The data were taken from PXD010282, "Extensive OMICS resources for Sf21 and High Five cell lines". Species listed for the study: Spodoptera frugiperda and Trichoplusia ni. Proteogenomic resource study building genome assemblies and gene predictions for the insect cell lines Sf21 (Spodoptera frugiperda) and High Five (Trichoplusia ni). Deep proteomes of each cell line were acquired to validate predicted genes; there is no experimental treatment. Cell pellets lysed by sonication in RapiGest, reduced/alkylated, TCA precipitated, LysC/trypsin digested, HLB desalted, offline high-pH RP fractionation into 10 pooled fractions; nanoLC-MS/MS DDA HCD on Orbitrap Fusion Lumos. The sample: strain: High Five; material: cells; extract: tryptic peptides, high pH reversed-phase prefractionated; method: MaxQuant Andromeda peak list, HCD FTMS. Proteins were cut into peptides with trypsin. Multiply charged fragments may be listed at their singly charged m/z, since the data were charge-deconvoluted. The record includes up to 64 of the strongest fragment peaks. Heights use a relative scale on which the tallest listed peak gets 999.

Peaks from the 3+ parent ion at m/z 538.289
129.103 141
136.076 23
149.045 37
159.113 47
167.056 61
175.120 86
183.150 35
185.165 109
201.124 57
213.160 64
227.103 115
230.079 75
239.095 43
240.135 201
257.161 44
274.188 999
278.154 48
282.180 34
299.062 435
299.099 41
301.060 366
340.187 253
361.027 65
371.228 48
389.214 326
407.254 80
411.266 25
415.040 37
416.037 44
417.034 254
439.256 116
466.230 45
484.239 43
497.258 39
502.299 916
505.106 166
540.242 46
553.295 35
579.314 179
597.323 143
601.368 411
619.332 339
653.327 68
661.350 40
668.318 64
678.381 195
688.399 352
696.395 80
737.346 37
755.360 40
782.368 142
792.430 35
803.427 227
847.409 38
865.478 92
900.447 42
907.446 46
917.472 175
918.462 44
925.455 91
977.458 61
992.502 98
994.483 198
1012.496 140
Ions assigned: y1 +R 175.120, y2 +V 274.188, y3 +D 389.214, y4 +I 502.299, y5 +V 601.368, y6 +S 688.399, y7 +D 803.427, y8 +N 917.472, b4 484.239, b5 +L 597.323, b6 +V 696.395, b8 +ND 925.455, b9 +S 1012.496, y2-NH3 257.161, y8-NH3 900.447, b2-H2O 240.135, b4-H2O 466.230, b5-H2O 579.314, b6-H2O 678.381, b6-NH3²⁺ 340.187, b7-H2O 792.430, b8-H2O 907.446, b9-H2O 994.483, internal LV-CO 185.165, internal LV 213.160, internal PE 227.103, internal ND 230.079, internal PELV 439.256, internal PELVN 553.295
What it could be:
1. EKPELVNDSVIDVR | very high, 99%
Calculated mass: 1611.8468 Da
Share of listed intensity explained: 64%
Bonds covered: 10 of 13
From protein: Aminoacyl tRNA synthase complex-interacting multifunctional protein 1 (LOC113497977, A0A7E5VZ77)
Location: 122-135
Order not shown by the fragments: E1-E4